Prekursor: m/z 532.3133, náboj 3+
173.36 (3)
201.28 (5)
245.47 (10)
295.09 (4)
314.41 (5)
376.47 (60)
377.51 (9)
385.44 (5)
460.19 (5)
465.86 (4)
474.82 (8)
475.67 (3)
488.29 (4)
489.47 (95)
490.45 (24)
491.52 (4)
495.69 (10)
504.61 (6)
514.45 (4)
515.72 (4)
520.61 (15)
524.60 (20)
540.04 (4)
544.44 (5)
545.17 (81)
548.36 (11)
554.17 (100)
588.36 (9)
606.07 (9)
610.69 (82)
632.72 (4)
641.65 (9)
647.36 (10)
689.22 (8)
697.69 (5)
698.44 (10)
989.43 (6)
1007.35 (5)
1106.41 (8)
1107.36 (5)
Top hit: SLIAYVGDSTVLK(+229.16), 99%
Monoisotopic mass: 1593.9181 Da; Precursor error: +0.0 ppm; Backbone bonds with an ion: 8 of 12; Species: Mus musculus; Residues the ladder does not order: S1-L2, G7-T10
Peaks accounted for:
376.47 y1
489.47 y2
245.47 y2++
588.36 y3
474.82 y7++
524.60 y8++
606.07 y9++
641.65 y10++
201.28 b2
314.41 b3
385.44 b4
548.36 b5
647.36 b6
1007.35 b10
504.61 b10++
1106.41 b11
554.17 b11++
610.69 b12++
465.86 y7-H2O++
989.43 b10-H2O
545.17 b11-H2O++
495.69 b10-H2O++ or b10-NH3++
377.51 y1 iso1
490.45 y2 iso1
1107.36 b11 iso1

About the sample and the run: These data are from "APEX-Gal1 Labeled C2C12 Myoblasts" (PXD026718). Derived from Mus musculus. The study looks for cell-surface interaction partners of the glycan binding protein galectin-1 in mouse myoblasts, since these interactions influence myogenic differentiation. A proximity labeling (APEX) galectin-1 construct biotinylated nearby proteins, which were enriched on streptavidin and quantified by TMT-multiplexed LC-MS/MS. Sample conditions: strain: C2C12; material: myoblast cells; treatment: APEX-galectin-1 proximity labeling; extract: streptavidin enrichment of biotinylated proteins. The peptides come from proteins digested with trypsin. Note that the data were acquired on Orbitrap Fusion with CID fragmentation. Fragment masses are of low resolution, good to about 0.5 m/z.